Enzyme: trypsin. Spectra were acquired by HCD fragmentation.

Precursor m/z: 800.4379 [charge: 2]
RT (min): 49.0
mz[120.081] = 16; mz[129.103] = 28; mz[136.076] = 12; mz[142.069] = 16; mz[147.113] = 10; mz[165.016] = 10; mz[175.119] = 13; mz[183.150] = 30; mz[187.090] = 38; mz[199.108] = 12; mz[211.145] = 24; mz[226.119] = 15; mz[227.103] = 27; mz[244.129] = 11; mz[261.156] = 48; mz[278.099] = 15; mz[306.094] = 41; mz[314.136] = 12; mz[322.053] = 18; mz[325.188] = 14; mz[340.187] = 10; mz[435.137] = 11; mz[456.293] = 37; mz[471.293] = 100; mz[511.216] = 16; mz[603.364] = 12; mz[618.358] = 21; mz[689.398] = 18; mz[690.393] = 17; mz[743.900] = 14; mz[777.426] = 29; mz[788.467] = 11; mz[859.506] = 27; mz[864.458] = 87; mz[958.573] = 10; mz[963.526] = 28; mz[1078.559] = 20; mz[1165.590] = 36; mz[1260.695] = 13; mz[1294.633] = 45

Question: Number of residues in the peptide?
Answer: 15 residues long.

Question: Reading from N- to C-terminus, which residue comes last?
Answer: Residue: lysine (K).

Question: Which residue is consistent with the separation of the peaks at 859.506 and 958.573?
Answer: For a gap of 99.067, the match is valine (V), with residue mass 99.068.

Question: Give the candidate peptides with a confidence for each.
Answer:
1) LPESNTVAVAFPINK (prob. 0.90)

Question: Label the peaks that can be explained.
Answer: 147.113 is y1 | 261.156 is y2 | 471.293 is y4 | 618.358 is y5 | 689.398 is y6 | 788.467 is y7 | 859.506 is y8 | 958.573 is y9 | 1260.695 is y12 | 743.900 is y14(2+) | 211.145 is b2 | 340.187 is b3 | 129.103 is y1-H2O | 244.129 is y2-NH3 | 183.150 is a2 | 314.136 is int(PES) | 325.188 is int(PIN) | 120.081 is immonium F